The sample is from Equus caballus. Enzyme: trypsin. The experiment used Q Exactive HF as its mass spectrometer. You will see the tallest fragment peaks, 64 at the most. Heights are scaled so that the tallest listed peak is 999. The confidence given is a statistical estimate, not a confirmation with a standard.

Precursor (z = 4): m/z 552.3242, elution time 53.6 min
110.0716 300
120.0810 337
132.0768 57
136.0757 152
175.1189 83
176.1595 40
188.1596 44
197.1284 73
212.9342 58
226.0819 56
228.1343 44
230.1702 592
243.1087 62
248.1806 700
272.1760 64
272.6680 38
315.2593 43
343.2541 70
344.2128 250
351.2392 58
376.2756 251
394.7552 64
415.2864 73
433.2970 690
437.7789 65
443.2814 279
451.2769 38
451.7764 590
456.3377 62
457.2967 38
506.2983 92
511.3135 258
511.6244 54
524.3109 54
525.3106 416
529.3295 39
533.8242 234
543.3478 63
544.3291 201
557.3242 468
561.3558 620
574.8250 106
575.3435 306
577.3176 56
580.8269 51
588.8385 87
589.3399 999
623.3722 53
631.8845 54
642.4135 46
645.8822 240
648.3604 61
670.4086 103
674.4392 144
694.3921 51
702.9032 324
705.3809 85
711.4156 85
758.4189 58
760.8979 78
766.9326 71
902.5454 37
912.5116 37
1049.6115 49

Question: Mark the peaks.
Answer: {"120.08": "Imm-F", "228.13": "internal LN", "230.17": "intact tag", "243.11": "internal NQ", "272.67": "y3-NH3++", "351.24": "b2++", "376.28": "y1", "394.76": "b3++", "415.29": "y2-H2O", "433.30": "y2", "451.78": "b4++", "525.31": "b5++", "543.35": "y3-H2O", "544.33": "y3-NH3", "561.36": "y3", "580.83": "b6-NH3++", "589.34": "b6++", "645.88": "b7++", "674.44": "y4", "694.39": "b8-NH3++", "702.90": "b8++", "758.42": "b9-NH3++", "766.93": "b9++", "902.55": "b4", "1049.61": "b5"}

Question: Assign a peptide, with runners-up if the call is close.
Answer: [TMT6plex]-K[TMT6plex]NSNFQLNQLQGK[TMT6plex] [very high]